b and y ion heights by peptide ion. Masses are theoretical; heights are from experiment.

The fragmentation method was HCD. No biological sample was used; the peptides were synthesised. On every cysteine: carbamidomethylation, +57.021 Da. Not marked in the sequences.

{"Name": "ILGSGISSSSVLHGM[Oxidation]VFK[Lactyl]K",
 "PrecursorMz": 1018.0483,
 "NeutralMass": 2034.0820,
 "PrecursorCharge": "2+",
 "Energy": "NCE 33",
 "mass": [147.1128, 227.1754, 284.1969, 347.2289, 428.2504, 494.2973, 541.3344, 747.8847, 797.4226, 904.9642, 934.4815, 961.5062, 1047.5656, 1233.6660, 1238.6740, 1320.6980, 1407.7301, 1494.7621, 1664.8677],
 "rel_int": [0.32, 0.30, 0.29, 0.70, 0.65, 0.39, 0.11, 0.19, 0.67, 0.27, 0.46, 1.00, 0.38, 0.34, 0.12, 0.21, 0.32, 0.69, 0.19],
 "ion": ["y1", "b2", "b3", "y2", "b5", "y3", "b6", "y13++", "y6", "y17++", "y7", "y18++", "y8", "y10", "b13", "y11", "y12", "y13", "y15"]}

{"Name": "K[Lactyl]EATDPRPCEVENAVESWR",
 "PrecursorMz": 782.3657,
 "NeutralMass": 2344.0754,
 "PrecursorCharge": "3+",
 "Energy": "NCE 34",
 "mass": [175.1190, 330.1660, 361.1983, 401.2031, 435.7194, 448.2303, 484.2458, 502.2508, 577.2729, 617.2777, 628.7824, 676.3413, 747.3784, 861.4213, 864.9097, 870.4316, 884.9122, 990.4639, 992.9495, 1089.5323, 1218.5750],
 "rel_int": [0.26, 1.00, 0.05, 0.57, 0.02, 0.28, 0.09, 0.08, 0.17, 0.36, 0.05, 0.20, 0.13, 0.20, 0.02, 0.04, 0.55, 0.22, 0.02, 0.13, 0.04],
 "ion": ["y1", "b2", "y2", "b3", "b7++", "y3", "b8++", "b4", "y4", "b5", "b10++", "y5", "y6", "y7", "y14++", "b7", "b15++", "y8", "b17++", "y9", "y10"]}

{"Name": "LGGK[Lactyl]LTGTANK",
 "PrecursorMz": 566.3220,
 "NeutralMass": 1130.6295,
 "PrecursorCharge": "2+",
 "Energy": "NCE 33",
 "mass": [147.1128, 171.1128, 228.1343, 261.1557, 332.1928, 428.2504, 433.2405, 452.7585, 481.2693, 490.2620, 509.7800, 541.3344, 591.3097, 704.3937, 904.5098, 961.5313, 1018.5527],
 "rel_int": [0.15, 0.23, 0.07, 0.23, 0.14, 0.37, 0.07, 0.05, 0.04, 0.36, 0.02, 0.05, 1.00, 0.88, 0.08, 0.28, 0.74],
 "ion": ["y1", "b2", "b3", "y2", "y3", "b4", "y4", "y8++", "y9++", "y5", "y10++", "b5", "y6", "y7", "y8", "y9", "y10"]}

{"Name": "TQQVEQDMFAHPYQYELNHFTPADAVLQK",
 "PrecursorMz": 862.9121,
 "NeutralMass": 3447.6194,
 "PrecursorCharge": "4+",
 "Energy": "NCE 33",
 "mass": [147.1128, 230.1135, 275.1714, 358.1721, 388.2554, 457.2405, 487.3239, 558.3610, 613.8300, 670.8515, 673.3879, 830.4131, 841.4778, 937.4758, 942.5255, 998.1360, 1031.1588, 1067.5338, 1089.5939, 1136.0632, 1171.5818, 1226.6528, 1254.0579, 1310.6362, 1340.6957, 1353.1082, 1368.1498],
 "rel_int": [0.24, 1.00, 0.28, 0.40, 0.28, 0.10, 0.06, 0.29, 0.14, 0.06, 0.06, 0.07, 0.50, 0.05, 0.43, 0.13, 0.18, 0.45, 0.33, 0.12, 0.12, 0.14, 0.10, 0.27, 0.06, 0.05, 0.07],
 "ion": ["y1", "b2", "y2", "b3", "y3", "b4", "y4", "y5", "y11++", "y12++", "y6", "y21+++", "y8", "y16++", "y9", "y25+++", "y26+++", "y18++", "y10", "y19++", "y20++", "y11", "b20++", "y22++", "y12", "b22++", "y23++"]}

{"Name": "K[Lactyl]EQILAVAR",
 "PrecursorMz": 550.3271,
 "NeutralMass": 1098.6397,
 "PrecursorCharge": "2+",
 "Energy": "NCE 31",
 "mass": [175.1190, 246.1561, 330.1660, 345.2245, 416.2616, 458.2245, 529.3456, 571.3086, 642.4297, 684.3926, 755.4298, 770.4883, 899.5309],
 "rel_int": [1.00, 0.24, 0.60, 0.13, 0.28, 0.36, 0.66, 0.14, 0.28, 0.01, 0.02, 0.88, 0.36],
 "ion": ["y1", "y2", "b2", "y3", "y4", "b3", "y5", "b4", "y6", "b5", "b6", "y7", "y8"]}

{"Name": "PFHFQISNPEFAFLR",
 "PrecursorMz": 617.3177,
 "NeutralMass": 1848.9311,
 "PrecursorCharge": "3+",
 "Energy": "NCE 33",
 "mass": [175.1190, 218.1394, 245.1284, 288.2030, 329.1608, 382.1874, 385.7029, 429.2189, 435.2714, 440.2398, 486.2403, 506.3085, 529.2558, 534.7667, 653.3770, 657.3143, 770.3984, 782.4196, 857.4304, 879.4723, 971.4734, 993.5153, 1080.5472, 1197.5687],
 "rel_int": [0.17, 0.01, 0.01, 0.07, 0.20, 0.21, 0.03, 0.04, 0.17, 0.28, 0.04, 0.37, 0.12, 0.02, 1.00, 0.36, 0.16, 0.39, 0.08, 0.70, 0.25, 0.07, 0.06, 0.02],
 "ion": ["y1", "y3++", "b2", "y2", "b5++", "b3", "b6++", "b7++", "y3", "y7++", "b8++", "y4", "b4", "b9++", "y5", "b5", "b6", "y6", "b7", "y7", "b8", "y8", "y9", "b10"]}

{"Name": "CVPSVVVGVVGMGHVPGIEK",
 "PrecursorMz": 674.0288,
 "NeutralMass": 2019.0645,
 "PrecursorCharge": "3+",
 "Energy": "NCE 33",
 "mass": [147.1128, 260.1064, 272.1605, 276.1554, 543.3137, 562.3000, 640.3450, 642.3821, 689.8792, 739.4134, 832.4636, 836.4625, 880.9900, 967.5030, 1024.5244, 1123.5929, 1279.6827, 1378.7511, 1477.8196],
 "rel_int": [0.29, 0.30, 0.09, 0.09, 1.00, 0.10, 0.09, 0.09, 0.14, 0.64, 0.09, 0.24, 0.15, 0.08, 0.32, 0.30, 0.40, 0.29, 0.22],
 "ion": ["y1", "b2", "y5++", "y2", "y5", "y11++", "y13++", "y6", "y14++", "y15++", "y17++", "y8", "y18++", "y9", "y10", "y11", "y13", "y14", "y15"]}

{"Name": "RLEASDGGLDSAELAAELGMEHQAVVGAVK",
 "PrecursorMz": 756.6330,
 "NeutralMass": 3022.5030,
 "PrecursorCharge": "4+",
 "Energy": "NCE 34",
 "mass": [147.1128, 246.1812, 270.1924, 317.2183, 365.1799, 374.2398, 393.6907, 399.2350, 450.2327, 454.7693, 470.2722, 473.3082, 507.7462, 551.2622, 557.3042, 572.3766, 584.8108, 586.7808, 613.3215, 643.4138, 651.3021, 669.8635, 672.3311, 729.3526, 734.3848, 743.3626, 769.9034, 771.4723, 786.3741, 805.4219, 861.9640, 899.4581, 908.5312, 926.4853, 1005.5198, 1014.4850, 1037.5739, 1063.0333, 1101.5171, 1168.6143, 1172.5542, 1225.6357, 1301.5968, 1338.7198, 1414.6809, 1467.7625, 1609.8367],
 "rel_int": [0.18, 0.14, 0.03, 0.04, 0.04, 0.20, 0.04, 0.10, 0.06, 0.08, 0.10, 0.15, 0.07, 0.10, 0.09, 0.06, 0.05, 0.05, 0.16, 0.10, 0.07, 0.22, 0.24, 0.11, 0.11, 0.05, 0.29, 0.07, 1.00, 0.39, 0.15, 0.25, 0.16, 0.14, 0.04, 0.34, 0.15, 0.03, 0.11, 0.07, 0.12, 0.25, 0.33, 0.11, 0.03, 0.06, 0.05],
 "ion": ["y1", "y2", "b2", "y3", "b7++", "y4", "b8++", "b3", "b9++", "y9++", "b4", "y5", "b10++", "b11++", "b5", "y6", "y11++", "b12++", "y12++", "y7", "b13++", "y13++", "b6", "b7", "y14++", "b15++", "y15++", "y8", "b8", "y16++", "y17++", "b9", "y9", "y18++", "y20++", "b10", "y10", "y21++", "b11", "y11", "b12", "y12", "b13", "y13", "b14", "y14", "y16"]}

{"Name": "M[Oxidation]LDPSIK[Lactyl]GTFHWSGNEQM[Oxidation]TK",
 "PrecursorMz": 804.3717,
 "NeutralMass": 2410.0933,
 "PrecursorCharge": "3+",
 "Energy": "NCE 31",
 "mass": [147.1128, 248.1605, 261.1267, 376.1537, 395.1959, 516.2575, 523.2545, 548.7401, 617.2695, 652.2971, 658.3212, 673.3225, 766.3400, 769.8383, 823.3615, 869.8963, 910.3935, 926.4384, 930.4601, 969.9543, 1018.4807, 1075.9943, 1096.4728, 1233.5317, 1380.6001, 1538.6693, 1738.7854],
 "rel_int": [0.36, 0.05, 1.00, 0.61, 0.15, 0.03, 0.03, 0.03, 0.18, 0.08, 0.05, 0.01, 0.08, 0.20, 0.15, 0.28, 0.21, 0.02, 0.03, 0.12, 0.70, 0.09, 0.20, 0.01, 0.06, 0.03, 0.01],
 "ion": ["y1", "y2", "b2", "b3", "y3", "b9++", "y4", "y9++", "y10++", "y5", "b11++", "b6", "y6", "y13++", "y7", "y14++", "y8", "y15++", "b8", "y16++", "y17++", "y18++", "y9", "y10", "y11", "y13", "y14"]}

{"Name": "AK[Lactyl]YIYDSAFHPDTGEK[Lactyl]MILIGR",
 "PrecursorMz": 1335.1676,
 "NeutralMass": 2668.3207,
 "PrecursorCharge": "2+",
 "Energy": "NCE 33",
 "mass": [175.1190, 232.1404, 272.1605, 345.2245, 435.2238, 458.3085, 548.3079, 571.3926, 701.3740, 702.4331, 711.3712, 769.9034, 902.5492, 922.4722, 979.9857, 984.4547, 984.4673, 1061.5173, 1088.6133, 1118.0593, 1131.5356, 1189.6609, 1199.5911, 1268.5946, 1304.6879, 1401.7406, 1538.7996, 1685.8679, 1756.9050, 1843.9371, 1958.9640],
 "rel_int": [0.08, 0.12, 0.41, 0.06, 0.49, 0.09, 0.10, 0.04, 0.03, 0.05, 0.03, 0.05, 0.09, 0.06, 0.03, 0.04, 0.04, 0.03, 0.06, 0.03, 0.03, 0.31, 0.02, 0.08, 0.10, 1.00, 0.23, 0.09, 0.03, 0.05, 0.04],
 "ion": ["y1", "y2", "b2", "y3", "b3", "y4", "b4", "y5", "y12++", "y6", "b5", "y13++", "y7", "y16++", "y17++", "b16++", "b8", "y18++", "y9", "y19++", "b9", "y10", "y20++", "b10", "y11", "y12", "y13", "y14", "y15", "y16", "y17"]}